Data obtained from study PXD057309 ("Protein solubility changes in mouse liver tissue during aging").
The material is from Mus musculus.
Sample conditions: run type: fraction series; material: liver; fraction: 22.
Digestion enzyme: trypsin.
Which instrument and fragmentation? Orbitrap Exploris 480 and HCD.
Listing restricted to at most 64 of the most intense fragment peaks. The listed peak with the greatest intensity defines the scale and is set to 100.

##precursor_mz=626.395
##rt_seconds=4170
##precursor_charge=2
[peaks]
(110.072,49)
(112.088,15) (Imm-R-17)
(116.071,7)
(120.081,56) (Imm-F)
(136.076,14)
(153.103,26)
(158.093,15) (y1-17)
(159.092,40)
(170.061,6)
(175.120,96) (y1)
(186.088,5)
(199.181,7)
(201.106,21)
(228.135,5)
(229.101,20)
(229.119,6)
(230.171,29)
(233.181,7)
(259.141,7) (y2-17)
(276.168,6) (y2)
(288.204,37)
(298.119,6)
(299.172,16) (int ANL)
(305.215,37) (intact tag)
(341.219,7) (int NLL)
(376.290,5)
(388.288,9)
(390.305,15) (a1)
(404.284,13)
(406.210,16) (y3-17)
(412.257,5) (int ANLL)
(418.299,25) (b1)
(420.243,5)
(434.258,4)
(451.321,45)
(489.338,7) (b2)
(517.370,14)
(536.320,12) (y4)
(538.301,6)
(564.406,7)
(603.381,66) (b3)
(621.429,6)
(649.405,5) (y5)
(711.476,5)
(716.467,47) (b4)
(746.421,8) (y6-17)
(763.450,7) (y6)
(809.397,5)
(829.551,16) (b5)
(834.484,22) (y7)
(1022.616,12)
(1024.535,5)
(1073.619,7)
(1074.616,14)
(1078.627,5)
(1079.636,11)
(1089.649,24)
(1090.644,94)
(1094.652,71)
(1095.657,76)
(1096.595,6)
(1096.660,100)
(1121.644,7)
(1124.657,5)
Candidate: [TMTpro]-LANLLFTR
P(correct): 0.50
Could also be: [TMTpro]-LANILFTR (prob. 0.50)